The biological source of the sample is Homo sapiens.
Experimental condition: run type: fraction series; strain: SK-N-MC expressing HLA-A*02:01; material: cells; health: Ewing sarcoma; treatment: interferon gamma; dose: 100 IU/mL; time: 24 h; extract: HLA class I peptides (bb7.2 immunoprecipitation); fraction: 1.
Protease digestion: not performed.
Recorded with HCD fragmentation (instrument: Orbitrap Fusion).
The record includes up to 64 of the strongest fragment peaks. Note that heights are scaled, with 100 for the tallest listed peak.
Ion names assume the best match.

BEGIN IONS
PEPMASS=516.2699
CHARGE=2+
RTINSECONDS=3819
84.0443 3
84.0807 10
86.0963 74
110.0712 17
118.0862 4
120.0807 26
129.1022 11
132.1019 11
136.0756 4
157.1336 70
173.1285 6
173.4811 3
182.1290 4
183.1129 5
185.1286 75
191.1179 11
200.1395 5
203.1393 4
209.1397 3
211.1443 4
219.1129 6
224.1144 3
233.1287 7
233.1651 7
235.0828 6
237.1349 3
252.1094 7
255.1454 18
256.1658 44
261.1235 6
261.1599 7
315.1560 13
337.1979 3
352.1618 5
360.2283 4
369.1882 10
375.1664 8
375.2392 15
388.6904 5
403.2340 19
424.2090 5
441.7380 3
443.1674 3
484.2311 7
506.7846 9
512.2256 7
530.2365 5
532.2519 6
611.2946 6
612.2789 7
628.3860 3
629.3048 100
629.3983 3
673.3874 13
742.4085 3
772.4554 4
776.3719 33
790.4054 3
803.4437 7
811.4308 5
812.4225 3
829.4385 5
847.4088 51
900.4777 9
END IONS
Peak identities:
118.09: y1 +V
255.15: y2 +H
369.19: y3 +N
532.25: y4 +Y
629.30: y5 +P
315.16: y5²⁺
776.37: y6 +F
388.69: y6²⁺
847.41: y7 +A
424.21: y7²⁺
185.13: b2 +AL
256.17: b3 +A
403.23: b4 +F
237.13: y2-H2O
352.16: y3-NH3
612.28: y5-NH3
157.13: a2
375.24: a4
191.12: int. AF-CO
219.11: int. AF
224.11: int. NH-CO
233.13: int. PY-CO
252.11: int. NH
261.12: int. PY
375.17: int. PYN
512.23: int. PYNH
86.10: immonium L/I
110.07: immonium H
120.08: immonium F
136.08: immonium Y
Likeliest peptide: ALAFPYNHV
P(correct): 99%
Formula: C50H70N12O12
Theoretical neutral mass: 1030.5236 Da
Mass error: +1.6 ppm
Intensity explained: 78%
Bond coverage: 7 of 8
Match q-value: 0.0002
Species: Homo sapiens
Stretches of unproven order: A1-L2